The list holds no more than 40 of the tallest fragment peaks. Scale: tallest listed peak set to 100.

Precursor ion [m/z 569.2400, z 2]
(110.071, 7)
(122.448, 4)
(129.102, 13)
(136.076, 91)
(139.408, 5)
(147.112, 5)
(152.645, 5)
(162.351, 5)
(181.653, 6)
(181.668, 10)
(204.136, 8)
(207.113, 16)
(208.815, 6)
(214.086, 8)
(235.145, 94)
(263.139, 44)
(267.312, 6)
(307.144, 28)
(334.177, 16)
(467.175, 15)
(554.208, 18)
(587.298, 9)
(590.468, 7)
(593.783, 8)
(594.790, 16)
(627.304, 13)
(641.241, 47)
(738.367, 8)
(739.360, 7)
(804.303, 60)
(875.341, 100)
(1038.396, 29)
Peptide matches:
* VYAYSSC[+57.0215]C[+57.0215]K, confident, 99%
Mods: carbamidomethylation on C7 and carbamidomethylation on C8 | Calculated mass: 1136.4631 Da | Error: +2.1 ppm | Explained intensity: 78% | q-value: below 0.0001 | From protein: Secreted protein (Rv1006, O05592) | Observed mass: 1136.465 Da
Fragment matches: 129.10 [y1-H2O], 136.08 [immonium Y], 147.11 [y1], 235.15 [a2], 263.14 [b2], 307.14 [y2], 334.18 [b3], 467.18 [y3], 554.21 [y4], 641.24 [y5], 804.30 [y6], 875.34 [y7], 1038.40 [y8]

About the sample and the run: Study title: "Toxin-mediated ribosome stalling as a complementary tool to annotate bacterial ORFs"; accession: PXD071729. Species: Mycobacterium tuberculosis H37Rv. Protein cleavage by trypsin. The data come from Orbitrap Eclipse.